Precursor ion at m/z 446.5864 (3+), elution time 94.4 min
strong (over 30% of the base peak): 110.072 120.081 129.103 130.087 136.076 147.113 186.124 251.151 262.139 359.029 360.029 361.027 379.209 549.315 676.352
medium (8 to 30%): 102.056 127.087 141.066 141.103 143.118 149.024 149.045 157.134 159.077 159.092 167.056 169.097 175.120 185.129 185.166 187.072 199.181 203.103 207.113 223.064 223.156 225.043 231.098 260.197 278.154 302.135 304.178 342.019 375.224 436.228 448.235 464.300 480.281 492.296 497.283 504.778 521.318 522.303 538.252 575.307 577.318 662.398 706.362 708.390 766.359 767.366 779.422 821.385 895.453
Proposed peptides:
- HLAGLGLTEAIDK 99%
Formula: C59H100N16O19 | Monoisotopic mass: 1336.7351 Da | Precursor error: +1.7 ppm | Explained intensity: 44% | Bonds covered: 9 of 12 | Precursor neutral mass: 1336.737 Da | Order not fixed by the main ion series: H1-L2, A3-G4, E9-A10
Assignments: 147.113 y1, 262.139 y2, 375.224 y3, 575.307 y5, 676.352 y6, 251.151 b2, 379.209 b4, 492.296 b5, 549.315 b6, 662.398 b7, 129.103 y1-H2O, 130.087 y1-NH3, 304.178 b3-H2O, 223.156 a2, 464.300 a5, 521.318 a6, 302.135 internal TEA, 102.056 imm. E, 110.072 imm. H

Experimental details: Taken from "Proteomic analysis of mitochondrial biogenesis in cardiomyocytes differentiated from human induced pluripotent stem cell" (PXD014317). The study's record names Homo sapiens and Mus musculus. The digest was prepared with trypsin. Data were collected on Q Exactive.